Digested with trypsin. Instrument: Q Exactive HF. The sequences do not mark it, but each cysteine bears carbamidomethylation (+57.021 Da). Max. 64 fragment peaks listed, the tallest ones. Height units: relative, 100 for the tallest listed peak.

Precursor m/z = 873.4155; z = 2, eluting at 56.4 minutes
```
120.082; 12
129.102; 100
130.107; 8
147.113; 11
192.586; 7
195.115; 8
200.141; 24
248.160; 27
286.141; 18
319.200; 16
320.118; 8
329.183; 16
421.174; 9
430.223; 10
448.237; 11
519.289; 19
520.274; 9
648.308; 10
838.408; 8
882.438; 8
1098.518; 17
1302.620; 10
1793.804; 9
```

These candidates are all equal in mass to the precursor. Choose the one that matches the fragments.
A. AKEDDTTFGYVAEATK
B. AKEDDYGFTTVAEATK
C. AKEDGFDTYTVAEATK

Selected: C, AKEDGFDTYTVAEATK. The counts of b and y ions that match are 7 for A, 7 for B and 9 for C.

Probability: 99%
Fragment assignments: 120.082 = F immonium; 129.102 = y1-H2O; 130.107 = y1-H2O+i; 147.113 = y1; 200.141 = b2; 248.160 = y2; 319.200 = y3; 329.183 = b3; 421.174 = internal GFDT; 430.223 = y4-H2O; 448.237 = y4; 648.308 = b6; 1098.518 = y10; 1302.620 = y12